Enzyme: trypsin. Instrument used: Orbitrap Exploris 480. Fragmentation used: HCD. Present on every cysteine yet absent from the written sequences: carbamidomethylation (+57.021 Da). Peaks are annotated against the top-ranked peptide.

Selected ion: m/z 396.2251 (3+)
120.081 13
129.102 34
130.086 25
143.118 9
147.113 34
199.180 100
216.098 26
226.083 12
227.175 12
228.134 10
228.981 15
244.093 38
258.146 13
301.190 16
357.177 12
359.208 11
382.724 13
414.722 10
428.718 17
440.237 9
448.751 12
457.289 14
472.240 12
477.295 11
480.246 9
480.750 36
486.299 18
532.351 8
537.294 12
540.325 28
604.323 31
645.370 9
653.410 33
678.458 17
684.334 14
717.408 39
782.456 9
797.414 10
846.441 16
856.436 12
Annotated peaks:
y1 +K: 147.113
y3 +PG: 301.190
y4 +R: 457.289
y5 +M[+15.9949]: 604.323
y6 +L: 717.408
y6++: 359.208
y8++ +NE: 480.750
y9++ +I: 537.294
b2 +LI: 227.175
y1-H2O: 129.102
y1-NH3: 130.086
y5-CH4SO: 540.325
y6-CH4SO: 653.410
y7-CH4SO: 782.456
y7-H2O++: 414.722
y8-CH4SO++: 448.751
y8-NH3++: 472.240
a2: 199.180
internal NE-CO: 216.098
internal NE-H2O: 226.083
internal IN: 228.134
internal NE: 244.093
internal INE: 357.177
Suggested sequence: LINELM[+15.9949]RPGK
ID confidence: 99%
Modifications: oxidation on M6; Formula: C51H91N15O15S; Precursor error: -0.4 ppm; Cleavages seen: 7 of 9; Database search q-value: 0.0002